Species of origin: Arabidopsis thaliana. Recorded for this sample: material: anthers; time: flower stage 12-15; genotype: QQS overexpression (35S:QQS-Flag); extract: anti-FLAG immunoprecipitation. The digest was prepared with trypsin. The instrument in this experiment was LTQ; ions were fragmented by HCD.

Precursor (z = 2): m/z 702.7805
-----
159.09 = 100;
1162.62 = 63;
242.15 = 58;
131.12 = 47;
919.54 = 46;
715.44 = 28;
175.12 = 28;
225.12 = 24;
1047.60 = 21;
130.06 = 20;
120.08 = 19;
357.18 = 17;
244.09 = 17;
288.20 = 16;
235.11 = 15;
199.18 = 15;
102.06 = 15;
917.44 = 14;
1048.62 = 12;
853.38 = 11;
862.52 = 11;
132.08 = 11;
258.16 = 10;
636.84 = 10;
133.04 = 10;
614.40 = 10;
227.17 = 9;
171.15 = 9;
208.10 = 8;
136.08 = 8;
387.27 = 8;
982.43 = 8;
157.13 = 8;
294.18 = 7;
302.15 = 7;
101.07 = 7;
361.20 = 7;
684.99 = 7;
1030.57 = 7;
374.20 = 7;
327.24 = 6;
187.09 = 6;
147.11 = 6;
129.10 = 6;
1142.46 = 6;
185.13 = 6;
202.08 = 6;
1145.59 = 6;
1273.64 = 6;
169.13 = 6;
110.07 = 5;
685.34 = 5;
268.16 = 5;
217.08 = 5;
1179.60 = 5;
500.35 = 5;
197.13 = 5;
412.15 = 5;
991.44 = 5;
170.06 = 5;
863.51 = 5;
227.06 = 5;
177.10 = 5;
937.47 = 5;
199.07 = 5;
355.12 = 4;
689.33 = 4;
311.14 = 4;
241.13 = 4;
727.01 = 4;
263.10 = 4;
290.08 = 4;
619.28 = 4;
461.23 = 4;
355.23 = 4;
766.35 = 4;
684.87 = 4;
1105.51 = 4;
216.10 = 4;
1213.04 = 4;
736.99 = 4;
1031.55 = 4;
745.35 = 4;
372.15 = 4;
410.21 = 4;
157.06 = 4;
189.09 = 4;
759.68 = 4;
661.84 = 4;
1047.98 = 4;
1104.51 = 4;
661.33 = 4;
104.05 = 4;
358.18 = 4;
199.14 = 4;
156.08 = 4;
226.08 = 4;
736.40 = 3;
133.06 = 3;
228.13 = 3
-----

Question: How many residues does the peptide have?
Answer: A total of 10 residues.

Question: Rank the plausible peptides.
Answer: DFC[Carbamidomethyl]ESFEEWR [secure, 99%]

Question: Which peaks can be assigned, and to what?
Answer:
m/z 159.09: imm W
m/z 175.12: y_1
m/z 120.08: imm F
m/z 235.11: a_2
m/z 102.06: imm E
m/z 853.38: y_6
m/z 133.04: imm C(cam)
m/z 982.43: y_7
m/z 361.20: y_2
m/z 1142.46: y_8
m/z 263.10: b_2
m/z 619.28: y_4
m/z 766.35: y_5
Further peaks fit a co-eluting peptide: LQDQGFTNLVLR [z=2] - b_2 242.15, y_2 288.20, b_3 357.18, y_3 387.27, y_4 500.35, y_5 614.40, b_6 689.33, y_6 715.44, y_7 862.52, y_8 919.54, y_10 1162.62